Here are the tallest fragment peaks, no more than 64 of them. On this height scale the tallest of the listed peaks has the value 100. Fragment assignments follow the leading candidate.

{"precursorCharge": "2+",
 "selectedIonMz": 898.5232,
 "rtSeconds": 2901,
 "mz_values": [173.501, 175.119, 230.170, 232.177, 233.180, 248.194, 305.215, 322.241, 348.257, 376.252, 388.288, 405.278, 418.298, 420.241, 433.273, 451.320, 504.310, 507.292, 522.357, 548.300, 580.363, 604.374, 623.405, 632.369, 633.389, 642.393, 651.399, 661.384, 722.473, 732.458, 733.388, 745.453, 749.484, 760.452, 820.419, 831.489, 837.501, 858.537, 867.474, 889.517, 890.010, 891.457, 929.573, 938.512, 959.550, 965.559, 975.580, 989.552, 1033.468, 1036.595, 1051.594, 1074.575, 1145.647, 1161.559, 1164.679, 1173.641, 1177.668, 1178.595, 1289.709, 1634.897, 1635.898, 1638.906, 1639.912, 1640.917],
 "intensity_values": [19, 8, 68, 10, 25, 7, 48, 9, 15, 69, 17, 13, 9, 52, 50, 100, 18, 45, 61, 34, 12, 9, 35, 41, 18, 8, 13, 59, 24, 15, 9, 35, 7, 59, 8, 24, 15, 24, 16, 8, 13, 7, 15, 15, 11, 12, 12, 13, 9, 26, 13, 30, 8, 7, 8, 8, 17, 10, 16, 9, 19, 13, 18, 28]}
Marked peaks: y1 +K(+304.21) = 451.320, y2 +A = 522.357, y3 +T = 623.405, y4 +V = 722.473, y5 +D = 837.501, y6 +Q = 965.559, y7 +A = 1036.595, b1 +(+304.21)-D = 420.241, b2 +Q = 548.300, b3 +L = 661.384, b4 +V = 760.452, b5 +A = 831.489, b6 +Q = 959.550, b7 +D = 1074.575, b8 +V = 1173.641, a3 = 633.389, a4 = 732.458, a8 = 1145.647, p-18(2+) = 889.517, p-17(2+) = 890.010, intact tag = 305.215
Top candidate: (+304.21)-DQLVAQDVTAK(+304.21)
Conf.: 99%
Monoisotopic mass: 1795.0337 Da; Mass error: -1.0 ppm; Share of listed intensity explained: 45%; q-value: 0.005; Observed mass: 1795.032 Da

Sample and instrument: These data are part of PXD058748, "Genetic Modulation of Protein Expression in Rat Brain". The analysed material came from Rattus norvegicus. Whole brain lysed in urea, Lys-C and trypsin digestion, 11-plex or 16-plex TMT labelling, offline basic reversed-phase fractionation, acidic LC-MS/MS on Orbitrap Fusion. Proteolysis was carried out with trypsin. Acquisition: HCD on Orbitrap Fusion.